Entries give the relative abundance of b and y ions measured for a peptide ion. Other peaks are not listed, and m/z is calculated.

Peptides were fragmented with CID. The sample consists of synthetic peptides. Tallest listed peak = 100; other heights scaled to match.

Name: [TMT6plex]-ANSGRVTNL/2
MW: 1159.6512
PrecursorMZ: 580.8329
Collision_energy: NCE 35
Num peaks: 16
246.145 2 y2
301.207 8 b1
330.195 2 y6(2+)
347.193 2 y3
358.206 19 b5(2+)
407.740 4 b6(2+)
415.250 8 b2
458.264 11 b7(2+)
502.282 21 b3
515.286 100 b8(2+)
559.304 74 b4
659.383 4 y6
715.405 2 b5
746.416 8 y7
860.458 15 y8
915.521 2 b7

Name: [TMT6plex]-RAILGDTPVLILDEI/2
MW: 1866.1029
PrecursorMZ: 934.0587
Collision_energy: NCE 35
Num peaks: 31
376.171 8 y3
386.271 3 b1
457.308 1 b2
478.790 1 b7(2+)
489.255 4 y4
527.316 5 b8(2+)
570.393 4 b3
576.851 13 b9(2+)
602.340 3 y5
633.393 35 b10(2+)
683.477 6 b4
689.935 41 b11(2+)
715.424 3 y6
740.498 10 b5
746.477 33 b12(2+)
803.990 100 b13(2+)
814.492 14 y7
855.525 61 b6
868.511 92 b14(2+)
911.545 23 y8
956.573 25 b7
1012.592 5 y9
1053.625 1 b8
1152.694 10 b9
1184.641 1 y11
1265.778 6 b10
1297.725 6 y12
1378.862 13 b11
1410.809 3 y13
1491.946 6 b12
1606.973 1 b13

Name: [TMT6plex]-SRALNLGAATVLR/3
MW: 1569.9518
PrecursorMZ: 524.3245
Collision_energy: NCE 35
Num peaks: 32
175.119 24 y1
237.155 7 b2(2+)
288.203 4 y2
315.700 4 y6(2+)
329.216 5 b4(2+)
386.237 30 b5(2+)
387.271 8 y3
442.779 12 b6(2+)
471.290 27 b7(2+)
473.303 11 b2
488.319 33 y4
506.809 30 b8(2+)
514.317 9 y10(2+)
542.327 32 b9(2+)
559.356 34 y5
592.851 100 b10(2+)
627.886 11 y12(2+)
630.393 22 y6
642.385 83 b11(2+)
657.424 3 b4
687.415 70 y7
698.927 67 b12(2+)
771.467 5 b5
800.499 14 y8
884.552 1 b6
914.542 5 y9
1012.610 2 b8
1027.626 2 y10
1083.647 2 b9
1098.663 2 y11
1184.695 1 b10
1283.763 3 b11

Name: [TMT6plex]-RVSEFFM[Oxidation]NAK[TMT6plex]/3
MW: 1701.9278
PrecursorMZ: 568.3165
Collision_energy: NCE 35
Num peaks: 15
351.211 46 b4(2+)
354.699 8 y4(2+)
376.276 77 y1
424.745 15 b5(2+)
447.313 62 y2
498.279 100 b6(2+)
561.356 46 y3
571.797 23 b7(2+)
572.372 23 b3
628.818 31 b8(2+)
664.337 23 b9(2+)
701.414 8 b4
708.391 15 y4
848.483 23 b5
995.551 23 b6

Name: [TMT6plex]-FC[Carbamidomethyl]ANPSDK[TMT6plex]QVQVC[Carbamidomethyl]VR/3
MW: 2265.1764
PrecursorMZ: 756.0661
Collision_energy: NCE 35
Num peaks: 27
377.239 4 b1
434.218 3 y3
533.286 4 y4
537.269 6 b2
608.306 4 b3
623.369 100 y8(2+)
661.345 7 y5
680.882 3 y9(2+)
689.863 8 b8(2+)
722.349 23 b4
724.398 10 y10(2+)
760.413 3 y6
772.924 17 y11(2+)
803.427 5 b10(2+)
819.402 1 b5
829.946 6 y12(2+)
865.464 8 y13(2+)
867.456 17 b11(2+)
888.472 3 y7
906.434 2 b6
916.990 10 b12(2+)
945.480 9 y14(2+)
997.005 11 b13(2+)
1021.461 37 b7
1046.540 12 b14(2+)
1245.730 3 y8
1544.842 1 y11